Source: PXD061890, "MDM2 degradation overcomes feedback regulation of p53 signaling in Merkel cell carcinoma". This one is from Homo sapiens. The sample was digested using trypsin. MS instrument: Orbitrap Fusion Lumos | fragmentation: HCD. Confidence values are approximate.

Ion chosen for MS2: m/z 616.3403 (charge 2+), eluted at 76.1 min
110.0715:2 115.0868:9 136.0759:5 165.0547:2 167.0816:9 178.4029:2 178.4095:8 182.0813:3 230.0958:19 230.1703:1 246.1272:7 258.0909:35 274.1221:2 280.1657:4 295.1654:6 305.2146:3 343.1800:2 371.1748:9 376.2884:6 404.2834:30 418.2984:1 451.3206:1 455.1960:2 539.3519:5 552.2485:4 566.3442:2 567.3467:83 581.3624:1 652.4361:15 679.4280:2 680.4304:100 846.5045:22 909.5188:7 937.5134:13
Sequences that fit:
- [TMTpro]-VYIPC[Carbamidomethyl]IY 0.50
- [TMTpro]-VYLPC[Carbamidomethyl]IY 0.50
Leucine and isoleucine cannot be told apart here.
Measured neutral mass: 1230.666 Da
Peaks accounted for for the first candidate: 136.0759 imm. Y | 182.0813 y1 | 230.0958 int. PC[Carbamidomethyl]-CO | 246.1272 int. C[Carbamidomethyl]I-CO | 258.0909 int. PC[Carbamidomethyl] | 274.1221 int. C[Carbamidomethyl]I | 295.1654 y2 | 305.2146 intact tag | 371.1748 int. IPC[Carbamidomethyl] | 376.2884 a1 | 404.2834 b1 | 455.1960 y3 | 539.3519 a2 | 552.2485 y4 | 567.3467 b2 | 652.4361 a3 | 680.4304 b3 | 909.5188 a5 | 937.5134 b5